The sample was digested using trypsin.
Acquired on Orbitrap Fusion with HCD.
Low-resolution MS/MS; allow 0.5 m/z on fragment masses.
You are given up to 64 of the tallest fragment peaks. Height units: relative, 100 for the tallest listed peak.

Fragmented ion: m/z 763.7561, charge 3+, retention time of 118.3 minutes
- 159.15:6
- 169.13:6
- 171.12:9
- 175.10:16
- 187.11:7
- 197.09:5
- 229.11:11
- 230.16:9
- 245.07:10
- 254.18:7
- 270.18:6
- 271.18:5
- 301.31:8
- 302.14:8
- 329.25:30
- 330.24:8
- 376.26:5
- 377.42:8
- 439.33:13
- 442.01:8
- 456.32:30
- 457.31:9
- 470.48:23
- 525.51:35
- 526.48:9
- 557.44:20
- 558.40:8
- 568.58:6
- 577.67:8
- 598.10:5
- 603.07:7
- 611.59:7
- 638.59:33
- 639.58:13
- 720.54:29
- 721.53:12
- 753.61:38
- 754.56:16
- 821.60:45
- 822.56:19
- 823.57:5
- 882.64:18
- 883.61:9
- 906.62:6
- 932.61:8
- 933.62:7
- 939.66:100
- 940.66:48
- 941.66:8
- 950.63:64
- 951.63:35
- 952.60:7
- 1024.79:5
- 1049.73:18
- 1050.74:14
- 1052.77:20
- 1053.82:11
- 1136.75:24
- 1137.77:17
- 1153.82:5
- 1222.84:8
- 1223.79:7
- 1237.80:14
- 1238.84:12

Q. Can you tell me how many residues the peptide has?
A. A total of 19 residues.

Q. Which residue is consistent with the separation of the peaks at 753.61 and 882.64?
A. Gap 129.03: glutamate (E), residue mass 129.04.

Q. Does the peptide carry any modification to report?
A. Yes; a TMT 6/10/11-plex tag on the N-terminus.

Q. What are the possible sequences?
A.
1. (tmt)-VPVLDEGLTSVETYTPAIR, very high

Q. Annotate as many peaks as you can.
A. 175.10 = y1; 456.32 = y4; 557.44 = y5; 720.54 = y6; 821.60 = y7; 950.63 = y8; 1049.73 = y9; 1136.75 = y10; 1237.80 = y11; 329.25 = b1; 638.59 = b4; 753.61 = b5; 377.42 = b5++; 882.64 = b6; 939.66 = b7; 470.48 = b7++; 1052.77 = b8; 1153.82 = b9; 577.67 = b9++; 439.33 = y4-NH3; 568.58 = b9-H2O++; 1222.84 = b10-H2O; 301.31 = a1; 1024.79 = a8; 525.51 = b3 or y9++; 932.61 = y17++ or y8-H2O; 457.31 = y4 isotope; 558.40 = y5 isotope; 639.58 = b4 isotope; 721.53 = y6 isotope; 754.56 = b5 isotope; 822.56 = y7 isotope; 883.61 = b6 isotope; 940.66 = b7 isotope; 951.63 = y8 isotope; 1050.74 = y9 isotope; 1053.82 = b8 isotope; 1137.77 = y10 isotope; 1223.79 = b10-H2O isotope; 1238.84 = y11 isotope